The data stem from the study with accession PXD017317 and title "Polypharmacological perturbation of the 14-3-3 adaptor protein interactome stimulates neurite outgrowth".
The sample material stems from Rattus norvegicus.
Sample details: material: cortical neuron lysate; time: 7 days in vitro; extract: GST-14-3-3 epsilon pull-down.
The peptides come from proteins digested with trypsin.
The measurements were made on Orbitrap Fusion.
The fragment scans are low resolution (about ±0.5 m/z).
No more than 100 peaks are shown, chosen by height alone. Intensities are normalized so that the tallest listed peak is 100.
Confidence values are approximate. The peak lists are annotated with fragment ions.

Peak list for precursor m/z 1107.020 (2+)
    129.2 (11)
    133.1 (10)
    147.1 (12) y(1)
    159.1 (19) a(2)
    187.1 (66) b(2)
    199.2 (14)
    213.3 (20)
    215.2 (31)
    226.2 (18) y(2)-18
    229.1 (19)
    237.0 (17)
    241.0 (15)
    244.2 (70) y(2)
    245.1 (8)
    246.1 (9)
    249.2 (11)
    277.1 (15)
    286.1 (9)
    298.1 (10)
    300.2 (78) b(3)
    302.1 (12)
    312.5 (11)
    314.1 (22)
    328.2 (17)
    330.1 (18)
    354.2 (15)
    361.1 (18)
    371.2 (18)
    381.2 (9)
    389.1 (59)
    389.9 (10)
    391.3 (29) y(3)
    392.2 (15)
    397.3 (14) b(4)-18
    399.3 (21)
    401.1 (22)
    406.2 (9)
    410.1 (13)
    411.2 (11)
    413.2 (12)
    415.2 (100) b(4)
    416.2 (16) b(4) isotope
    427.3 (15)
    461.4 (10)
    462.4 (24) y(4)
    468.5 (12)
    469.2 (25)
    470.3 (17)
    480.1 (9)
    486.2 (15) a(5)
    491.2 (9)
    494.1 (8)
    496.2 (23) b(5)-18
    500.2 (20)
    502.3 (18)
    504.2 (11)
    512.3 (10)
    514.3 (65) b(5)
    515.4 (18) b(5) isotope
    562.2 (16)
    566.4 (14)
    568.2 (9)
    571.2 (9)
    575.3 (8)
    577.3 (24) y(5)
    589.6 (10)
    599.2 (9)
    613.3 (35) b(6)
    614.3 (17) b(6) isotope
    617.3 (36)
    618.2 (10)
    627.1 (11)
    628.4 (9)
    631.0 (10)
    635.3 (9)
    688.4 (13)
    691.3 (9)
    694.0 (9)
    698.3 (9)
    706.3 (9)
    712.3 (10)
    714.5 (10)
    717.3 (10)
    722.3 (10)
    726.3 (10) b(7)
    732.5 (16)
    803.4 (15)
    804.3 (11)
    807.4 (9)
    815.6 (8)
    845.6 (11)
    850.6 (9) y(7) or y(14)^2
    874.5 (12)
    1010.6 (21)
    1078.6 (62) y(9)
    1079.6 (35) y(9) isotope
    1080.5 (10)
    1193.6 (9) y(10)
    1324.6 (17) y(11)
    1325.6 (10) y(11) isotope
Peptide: DALDVVLYMDPMC(+57.02)LDAFPK
Confidence: 0.99
Competing matches: none found
PTMs: carbamidomethylation on C13
Formula: C99H153N21O30S3
Share of listed intensity explained: 43%
Cleavages seen: 14 of 18
Species: Schistosoma japonicum
Measured neutral mass: 2212.025 Da
Termini: one end was not made by the enzyme